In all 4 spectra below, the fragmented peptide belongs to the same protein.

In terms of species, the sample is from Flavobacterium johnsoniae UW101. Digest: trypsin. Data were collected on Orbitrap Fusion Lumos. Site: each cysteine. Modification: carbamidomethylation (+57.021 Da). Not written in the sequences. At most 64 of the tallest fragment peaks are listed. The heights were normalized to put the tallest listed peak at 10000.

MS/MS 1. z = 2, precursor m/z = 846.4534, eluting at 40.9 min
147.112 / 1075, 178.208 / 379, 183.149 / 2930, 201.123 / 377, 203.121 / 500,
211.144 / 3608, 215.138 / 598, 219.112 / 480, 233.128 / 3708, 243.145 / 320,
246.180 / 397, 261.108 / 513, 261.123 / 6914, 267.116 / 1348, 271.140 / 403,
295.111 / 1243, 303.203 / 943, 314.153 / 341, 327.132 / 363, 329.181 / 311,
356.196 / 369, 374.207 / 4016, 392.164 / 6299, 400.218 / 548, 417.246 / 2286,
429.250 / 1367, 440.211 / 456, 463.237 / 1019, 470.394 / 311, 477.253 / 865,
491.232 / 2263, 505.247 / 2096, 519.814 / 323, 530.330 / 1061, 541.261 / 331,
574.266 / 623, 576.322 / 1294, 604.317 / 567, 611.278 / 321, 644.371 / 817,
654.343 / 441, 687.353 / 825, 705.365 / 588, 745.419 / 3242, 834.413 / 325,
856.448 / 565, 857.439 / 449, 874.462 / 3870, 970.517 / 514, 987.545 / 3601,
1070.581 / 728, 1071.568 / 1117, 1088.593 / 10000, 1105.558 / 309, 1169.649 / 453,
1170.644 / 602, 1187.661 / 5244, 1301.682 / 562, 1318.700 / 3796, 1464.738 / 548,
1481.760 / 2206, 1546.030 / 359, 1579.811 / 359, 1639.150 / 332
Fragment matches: 147.112 [y1]; 183.149 [a2]; 201.123 [int. VT]; 211.144 [b2]; 215.138 [int. TL]; 233.128 [int. PY-CO]; 246.180 [y2]; 261.123 [int. PY]; 267.116 [int. YM-CO]; 271.140 [int. NGV]; 295.111 [int. YM]; 303.203 [y3]; 329.181 [int. TNL]; 356.196 [b3-H2O]; 374.207 [b3]; 392.164 [int. PYM]; 400.218 [y4-NH3]; 417.246 [y4]; 477.253 [a4]; 491.232 [int. PYMV]; 505.247 [b4]; 530.330 [y5]; 576.322 [a5]; 604.317 [b5]; 644.371 [y6]; 687.353 [b6-H2O]; 705.365 [b6]; 745.419 [y7]; 856.448 [y8-H2O]; 857.439 [y8-NH3]; 874.462 [y8]; 970.517 [y9-NH3]; 987.545 [y9]; 1070.581 [y10-H2O]; 1071.568 [y10-NH3]; 1088.593 [y10]; 1169.649 [y11-H2O]; 1170.644 [y11-NH3]; 1187.661 [y11]; 1301.682 [y12-NH3]; 1318.700 [y12]; 1464.738 [y13-NH3]; 1481.760 [y13]
Proposed peptides: {"LPYMVTLETNLNGVK": "99%"}

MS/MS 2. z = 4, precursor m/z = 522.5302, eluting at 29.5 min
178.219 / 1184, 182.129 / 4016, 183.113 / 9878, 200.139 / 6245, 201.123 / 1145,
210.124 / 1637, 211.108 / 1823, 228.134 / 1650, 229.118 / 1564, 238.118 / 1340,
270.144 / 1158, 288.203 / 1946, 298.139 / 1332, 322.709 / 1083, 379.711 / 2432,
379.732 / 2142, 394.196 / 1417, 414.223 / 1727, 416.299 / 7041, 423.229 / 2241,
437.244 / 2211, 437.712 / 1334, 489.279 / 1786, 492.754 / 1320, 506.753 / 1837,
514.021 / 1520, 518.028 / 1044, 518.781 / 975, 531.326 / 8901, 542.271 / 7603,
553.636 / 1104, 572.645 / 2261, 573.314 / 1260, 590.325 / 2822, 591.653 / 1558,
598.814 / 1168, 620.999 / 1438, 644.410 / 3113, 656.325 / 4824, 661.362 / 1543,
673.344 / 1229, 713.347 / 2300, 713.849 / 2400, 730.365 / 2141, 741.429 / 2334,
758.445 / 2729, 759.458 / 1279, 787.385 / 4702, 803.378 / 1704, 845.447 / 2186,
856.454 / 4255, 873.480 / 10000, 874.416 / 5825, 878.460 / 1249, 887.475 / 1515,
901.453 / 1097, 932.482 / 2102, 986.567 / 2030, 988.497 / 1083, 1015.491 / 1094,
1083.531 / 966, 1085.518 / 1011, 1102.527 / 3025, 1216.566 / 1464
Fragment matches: 200.139 [a2]; 210.124 [b2-H2O]; 211.108 [b2-NH3]; 228.134 [b2]; 229.118 [int. ID]; 298.139 [b3-NH3]; 322.709 [y5++]; 379.732 [y6++]; 416.299 [y3]; 437.244 [y7++]; 506.753 [b11-H2O++]; 518.028 [parent-H2O++++]; 531.326 [y4]; 542.271 [b12-H2O++]; 553.636 [y15+++]; 572.645 [y16+++]; 591.653 [y17+++]; 598.814 [b13-H2O++]; 644.410 [y5]; 656.325 [b14-H2O++]; 713.347 [b15-H2O++]; 713.849 [b15-H2O++ iso1]; 741.429 [y6-NH3]; 856.454 [y7-NH3]; 873.480 [y7]; 878.460 [y17-NH3++]; 986.567 [y8]; 1083.531 [b12-H2O]
Proposed peptides: {"QVSGGGGRPSFAIDNLDIRK": "99%"}
Further peaks fit a co-eluting peptide: LSSPATLNSR, charge 2, m/z 523.29; its peaks: 201.123 [b2]; 489.279 [y4]; 590.325 [y5]; 661.362 [y6]; 845.447 [y8]; 932.482 [y9]

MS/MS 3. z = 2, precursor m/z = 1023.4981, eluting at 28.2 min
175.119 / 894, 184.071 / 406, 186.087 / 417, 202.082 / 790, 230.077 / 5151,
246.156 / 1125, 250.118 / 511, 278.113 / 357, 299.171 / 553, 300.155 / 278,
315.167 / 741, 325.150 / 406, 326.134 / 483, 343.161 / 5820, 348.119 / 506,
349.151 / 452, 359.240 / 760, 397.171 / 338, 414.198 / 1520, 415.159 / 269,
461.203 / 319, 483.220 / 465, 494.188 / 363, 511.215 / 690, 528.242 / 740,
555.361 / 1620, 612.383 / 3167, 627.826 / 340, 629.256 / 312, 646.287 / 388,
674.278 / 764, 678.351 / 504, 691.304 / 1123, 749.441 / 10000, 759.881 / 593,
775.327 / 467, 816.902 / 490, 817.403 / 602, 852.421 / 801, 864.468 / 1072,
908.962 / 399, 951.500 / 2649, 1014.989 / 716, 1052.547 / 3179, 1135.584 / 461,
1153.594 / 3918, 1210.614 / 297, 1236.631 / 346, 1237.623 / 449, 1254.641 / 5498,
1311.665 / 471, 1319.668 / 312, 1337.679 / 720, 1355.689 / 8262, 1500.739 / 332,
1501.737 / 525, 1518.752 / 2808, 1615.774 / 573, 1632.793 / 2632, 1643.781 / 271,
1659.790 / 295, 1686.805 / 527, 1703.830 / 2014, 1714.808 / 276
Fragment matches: 175.119 [y1]; 186.087 [int. AN]; 202.082 [a2]; 230.077 [b2]; 246.156 [y2]; 250.118 [int. NY-CO]; 278.113 [int. NY]; 299.171 [int. IAN]; 300.155 [int. DIA]; 315.167 [a3]; 325.150 [b3-H2O]; 326.134 [b3-NH3]; 343.161 [b3]; 349.151 [int. ANY]; 359.240 [y3]; 397.171 [b4-NH3]; 414.198 [b4]; 511.215 [b5-NH3]; 528.242 [b5]; 555.361 [y5]; 612.383 [y6]; 627.826 [y12++]; 674.278 [b6-NH3]; 678.351 [y13++]; 691.304 [b6]; 749.441 [y7]; 759.881 [y14++]; 775.327 [b7-NH3]; 816.902 [y15++]; 817.403 [y15++ iso1]; 852.421 [y16++]; 864.468 [y8]; 908.962 [y17++]; 951.500 [y9]; 1014.989 [parent-NH3++]; 1052.547 [y10]; 1135.584 [y11-H2O]; 1153.594 [y11]; 1236.631 [y12-H2O]; 1237.623 [y12-NH3]; 1254.641 [y12]; 1337.679 [y13-H2O]; 1355.689 [y13]; 1500.739 [y14-H2O]; 1501.737 [y14-NH3]; 1518.752 [y14]; 1615.774 [y15-NH3]; 1632.793 [y15]; 1686.805 [y16-NH3]; 1703.830 [y16]
Proposed peptides: {"NDIANYTTTTSDHGPVIAR": "99%"}

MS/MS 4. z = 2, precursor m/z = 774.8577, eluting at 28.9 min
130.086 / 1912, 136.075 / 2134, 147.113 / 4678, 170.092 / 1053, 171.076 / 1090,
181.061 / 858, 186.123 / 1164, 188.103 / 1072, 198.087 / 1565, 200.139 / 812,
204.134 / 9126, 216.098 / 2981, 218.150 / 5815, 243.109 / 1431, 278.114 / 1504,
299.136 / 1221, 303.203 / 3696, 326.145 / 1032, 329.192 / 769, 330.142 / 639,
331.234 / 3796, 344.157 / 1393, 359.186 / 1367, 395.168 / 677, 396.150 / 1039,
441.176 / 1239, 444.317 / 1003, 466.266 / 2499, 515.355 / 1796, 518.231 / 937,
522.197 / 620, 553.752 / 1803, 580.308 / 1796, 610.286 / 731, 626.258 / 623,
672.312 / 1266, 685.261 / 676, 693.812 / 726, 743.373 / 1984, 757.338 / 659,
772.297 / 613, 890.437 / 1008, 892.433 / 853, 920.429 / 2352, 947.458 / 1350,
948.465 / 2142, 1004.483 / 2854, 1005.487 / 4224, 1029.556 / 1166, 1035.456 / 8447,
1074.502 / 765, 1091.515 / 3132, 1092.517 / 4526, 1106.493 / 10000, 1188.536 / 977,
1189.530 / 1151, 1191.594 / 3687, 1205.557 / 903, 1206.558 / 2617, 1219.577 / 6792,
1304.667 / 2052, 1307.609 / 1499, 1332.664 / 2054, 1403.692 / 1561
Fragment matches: 130.086 [y1-NH3]; 136.075 [imm. Y]; 147.113 [y1]; 186.123 [y2-H2O]; 204.134 [y2]; 243.109 [b3]; 303.203 [y3]; 326.145 [b4-H2O]; 330.142 [int. NTN]; 344.157 [b4]; 441.176 [b5-NH3]; 466.266 [y4]; 580.308 [y5]; 743.373 [y6]; 890.437 [y7]; 947.458 [y8]; 1004.483 [y9]; 1091.515 [y10]; 1188.536 [y11-NH3]; 1189.530 [y11-NH3 iso1]; 1205.557 [y11]
Proposed peptides: {"GANTNSGGFYNYVGK": "99%"}

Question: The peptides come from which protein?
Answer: Endonuclease/exonuclease/phosphatase (Fjoh_0074, A5FNW0).

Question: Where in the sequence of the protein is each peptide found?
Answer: GANTNSGGFYNYVGK (85-99), QVSGGGGRPSFAIDNLDIRK (210-229), LPYMVTLETNLNGVK (876-890), NDIANYTTTTSDHGPVIAR (1013-1031).

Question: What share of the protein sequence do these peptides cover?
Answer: Sequence coverage is 6% (69 of 1133 residues).